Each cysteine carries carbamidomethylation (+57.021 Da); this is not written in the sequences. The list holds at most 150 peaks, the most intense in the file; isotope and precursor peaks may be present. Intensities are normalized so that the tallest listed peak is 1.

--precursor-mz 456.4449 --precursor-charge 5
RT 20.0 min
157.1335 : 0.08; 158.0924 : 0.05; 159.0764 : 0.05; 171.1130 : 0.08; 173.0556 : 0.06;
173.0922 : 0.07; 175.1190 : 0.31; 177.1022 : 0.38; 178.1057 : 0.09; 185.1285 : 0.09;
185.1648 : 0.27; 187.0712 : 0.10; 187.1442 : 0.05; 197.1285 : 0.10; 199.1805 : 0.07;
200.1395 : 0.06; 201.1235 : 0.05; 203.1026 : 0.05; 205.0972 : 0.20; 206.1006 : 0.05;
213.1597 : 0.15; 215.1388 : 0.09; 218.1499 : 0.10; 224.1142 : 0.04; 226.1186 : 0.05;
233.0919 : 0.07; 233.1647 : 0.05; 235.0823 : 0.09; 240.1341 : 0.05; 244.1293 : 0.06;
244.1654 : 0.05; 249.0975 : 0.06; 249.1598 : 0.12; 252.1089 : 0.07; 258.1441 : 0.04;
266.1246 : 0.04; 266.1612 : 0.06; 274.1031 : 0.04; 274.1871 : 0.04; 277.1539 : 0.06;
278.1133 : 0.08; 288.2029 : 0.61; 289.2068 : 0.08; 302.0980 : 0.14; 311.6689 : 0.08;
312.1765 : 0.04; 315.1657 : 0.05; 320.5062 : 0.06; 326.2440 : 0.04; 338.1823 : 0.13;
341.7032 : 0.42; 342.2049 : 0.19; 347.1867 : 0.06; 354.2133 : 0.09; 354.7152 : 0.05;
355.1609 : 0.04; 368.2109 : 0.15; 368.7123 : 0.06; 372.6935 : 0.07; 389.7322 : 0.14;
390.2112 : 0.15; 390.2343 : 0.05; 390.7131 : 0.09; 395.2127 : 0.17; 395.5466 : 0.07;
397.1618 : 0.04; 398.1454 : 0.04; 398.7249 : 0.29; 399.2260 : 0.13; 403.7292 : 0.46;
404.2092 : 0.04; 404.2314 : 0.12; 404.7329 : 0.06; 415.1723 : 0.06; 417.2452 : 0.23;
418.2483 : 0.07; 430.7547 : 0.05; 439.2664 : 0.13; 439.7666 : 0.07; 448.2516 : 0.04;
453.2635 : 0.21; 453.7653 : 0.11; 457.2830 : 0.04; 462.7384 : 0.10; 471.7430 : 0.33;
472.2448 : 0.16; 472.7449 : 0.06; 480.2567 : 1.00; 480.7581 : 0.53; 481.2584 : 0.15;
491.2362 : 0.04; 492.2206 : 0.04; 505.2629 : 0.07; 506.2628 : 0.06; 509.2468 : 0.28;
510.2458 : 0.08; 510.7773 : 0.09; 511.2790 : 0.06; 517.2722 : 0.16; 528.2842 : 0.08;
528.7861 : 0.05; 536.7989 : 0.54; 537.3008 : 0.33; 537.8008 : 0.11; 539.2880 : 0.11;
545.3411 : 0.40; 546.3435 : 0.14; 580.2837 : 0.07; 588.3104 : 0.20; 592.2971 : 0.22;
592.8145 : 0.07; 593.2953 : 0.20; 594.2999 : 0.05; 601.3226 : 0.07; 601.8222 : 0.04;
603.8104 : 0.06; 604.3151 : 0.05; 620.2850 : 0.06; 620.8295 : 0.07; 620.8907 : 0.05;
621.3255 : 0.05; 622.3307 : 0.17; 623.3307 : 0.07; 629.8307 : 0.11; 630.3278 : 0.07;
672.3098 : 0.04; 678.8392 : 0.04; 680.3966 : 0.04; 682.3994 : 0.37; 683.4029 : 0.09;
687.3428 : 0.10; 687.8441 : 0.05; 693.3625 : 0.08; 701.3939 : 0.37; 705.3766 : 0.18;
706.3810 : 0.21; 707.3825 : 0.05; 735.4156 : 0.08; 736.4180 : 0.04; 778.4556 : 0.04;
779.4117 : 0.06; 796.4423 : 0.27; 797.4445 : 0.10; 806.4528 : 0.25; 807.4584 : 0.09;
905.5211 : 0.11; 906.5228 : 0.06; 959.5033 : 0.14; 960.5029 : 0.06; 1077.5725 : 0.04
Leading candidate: DKQHILAVN(+0.98)GEIYNHKELR
ID confidence: 99%
Competing matches: none in contention
Molecular formula: C100H160N30O31
Mass error: +0.7 ppm
Intensity explained: 69%
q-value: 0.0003
Protein match: asparagine synthase (glutamine-hydrolyzing) (asnB, B6EHL2)
Location: 67-85
Taxon: Aliivibrio salmonicida
Neutral mass: 2277.188 Da
Order not shown by the fragments: D1-K2, Q3-H4
Matched peaks: 157.1335 [internal LA-CO]; 158.0924 [y1-NH3]; 159.0764 [internal GE-CO]; 171.1130 [internal AV]; 173.0556 [internal N(+0.98)G]; 175.1190 [y1]; 185.1285 [internal LA]; 187.0712 [internal GE]; 224.1142 [internal NH-CO]; 226.1186 [b2-H2O]; 240.1341 [internal KE-H2O]; 244.1293 [b2]; 249.1598 [internal IY-CO]; 252.1089 [internal NH]; 258.1441 [internal KE]; 266.1246 [internal QH]; 266.1612 [internal HK]; 277.1539 [internal IY]; 278.1133 [internal YN]; 288.2029 [y2]; 289.2068 [y2 iso1]; 302.0980 [internal N(+0.98)GE]; 311.6689 [b5++]; 320.5062 [y7+++]; 341.7032 [y5++]; 342.2049 [y5++ iso1]; 355.1609 [b3-NH3]; 368.2109 [b6++]; 368.7123 [b6++ iso1]; 390.2112 [y6-NH3++]; 390.7131 [y6-NH3++ iso1]; 395.2127 [b7-NH3++]; 398.7249 [y6++]; 399.2260 [internal LAVN(+0.98)]; 403.7292 [b7++]; 404.2314 [b7++ iso1]; 404.7329 [b7++ iso2]; 415.1723 [internal YNH]; 417.2452 [y3]; 418.2483 [y3 iso1]; 453.2635 [b8++]; 453.7653 [b8++ iso1]; 471.7430 [y7-NH3++]; 472.2448 [y7-NH3++ iso1]; 472.7449 [y7-NH3++ iso2]; 480.2567 [y7++]; 480.7581 [y7++ iso1]; 481.2584 [y7++ iso2]; 491.2362 [b4-H2O]; 492.2206 [b4-NH3]; 509.2468 [b4]; 510.2458 [b4 iso1]; 510.7773 [b9++]; 511.2790 [b9++ iso1]; 528.2842 [y8-NH3++]; 528.7861 [y8-NH3++ iso1]; 536.7989 [y8++]; 537.3008 [y8++ iso1]; 537.8008 [y8++ iso2]; 539.2880 [b10++]; 545.3411 [y4]; 546.3435 [y4 iso1]; 601.3226 [y9++]; 601.8222 [y9++ iso1]; 603.8104 [b11++]; 604.3151 [b11++ iso1]; 620.8295 [y10-H2O++]; 621.3255 [y10-H2O++ iso1]; 622.3307 [b5]; 623.3307 [b5 iso1]; 629.8307 [y10++]; 630.3278 [y10++ iso1]; 682.3994 [y5]; 683.4029 [y5 iso1]; 687.3428 [y11++]; 687.8441 [y11++ iso1]; 735.4156 [b6]; 736.4180 [b6 iso1]; 778.4556 [a7]; 779.4117 [y6-NH3]; 796.4423 [y6]; 797.4445 [y6 iso1]; 806.4528 [b7]; 807.4584 [b7 iso1]; 905.5211 [b8]; 906.5228 [b8 iso1]; 959.5033 [y7]; 960.5029 [y7 iso1]; 1077.5725 [b10]

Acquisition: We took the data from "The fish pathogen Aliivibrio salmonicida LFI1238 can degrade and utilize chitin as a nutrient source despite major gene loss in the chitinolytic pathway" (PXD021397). Source species: Aliivibrio salmonicida LFI1238. Enzyme used for proteolysis: trypsin. For these measurements the instrument was Q Exactive and fragmentation was done by HCD.